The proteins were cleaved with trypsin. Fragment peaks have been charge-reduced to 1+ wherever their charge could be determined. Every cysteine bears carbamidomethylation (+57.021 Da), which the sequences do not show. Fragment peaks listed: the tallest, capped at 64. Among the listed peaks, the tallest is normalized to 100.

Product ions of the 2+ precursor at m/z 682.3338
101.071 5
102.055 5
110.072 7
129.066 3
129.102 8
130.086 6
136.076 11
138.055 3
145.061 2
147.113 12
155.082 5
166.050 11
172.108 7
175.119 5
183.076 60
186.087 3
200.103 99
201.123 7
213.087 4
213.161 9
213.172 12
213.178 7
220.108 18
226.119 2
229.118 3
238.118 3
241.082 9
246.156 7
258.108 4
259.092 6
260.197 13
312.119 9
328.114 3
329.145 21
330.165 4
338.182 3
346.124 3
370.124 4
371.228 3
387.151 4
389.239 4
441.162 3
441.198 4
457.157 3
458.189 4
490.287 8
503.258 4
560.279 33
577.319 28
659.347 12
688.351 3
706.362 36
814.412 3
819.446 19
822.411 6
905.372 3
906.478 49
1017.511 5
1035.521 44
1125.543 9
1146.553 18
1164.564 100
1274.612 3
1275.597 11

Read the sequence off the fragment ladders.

The neutral mass of the precursor (m/z 682.3338, 2+) is 1362.653 Da.

Start at 19.018 (water plus a proton) and follow the y series from the C-terminus:
y1 147.113: +128.095 = K
y2 260.197: +113.084 = L/I
y3 389.239: +129.042 = E
y4 490.287: +101.048 = T
y5 577.319: +87.032 = S
y6 706.362: +129.043 = E
y7 819.446: +113.084 = L/I
y8 906.478: +87.032 = S
y9 1035.521: +129.043 = E
y10 1164.564: +129.043 = E
From the last y ion up to MH+: 199.10 = a gap consistent with A + Q

The b-ion series, read from the N-terminus, with a start of 1.007 (one proton):
b2 200.103: +199.096 = a gap consistent with A + Q
b3 329.145: +129.042 = E
b4 458.189: +129.044 = E

Sequence with mass gaps: [gap 199.096]EESLESTELK. I and L are not distinguished.

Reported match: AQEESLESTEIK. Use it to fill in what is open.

The gap of 199.096 is AQ, calculated 199.096.
Its calculated mass is 1362.651 Da, and the precursor gives 1362.653.

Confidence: confident
Labelled peaks: y10 at 1164.56; b2 at 200.10; b2-NH3 at 183.08; y8 at 906.48; y9 at 1035.52; y6 at 706.36; y5 at 577.32; b3 at 329.15; y7 at 819.45; y10-H2O at 1146.55; y2 at 260.20; y1 at 147.11; y11-NH3 at 1275.60; b3-NH3 at 312.12; int(EE-H2O) at 241.08; y1-H2O at 129.10; y4 at 490.29; a2 at 172.11; int(SL) at 201.12; int(EE) at 259.09; y1-NH3 at 130.09; y9-H2O at 1017.51; imm. Q at 101.07; imm. E at 102.06; int(QE) at 258.11; y3 at 389.24; b4 at 458.19; int(QEE) at 387.15; int(ESL) at 330.17; int(EES) at 346.12; int(EES-H2O) at 328.11; b4-NH3 at 441.16; y11-H2O at 1274.61; y6-H2O at 688.35; y3-H2O at 371.23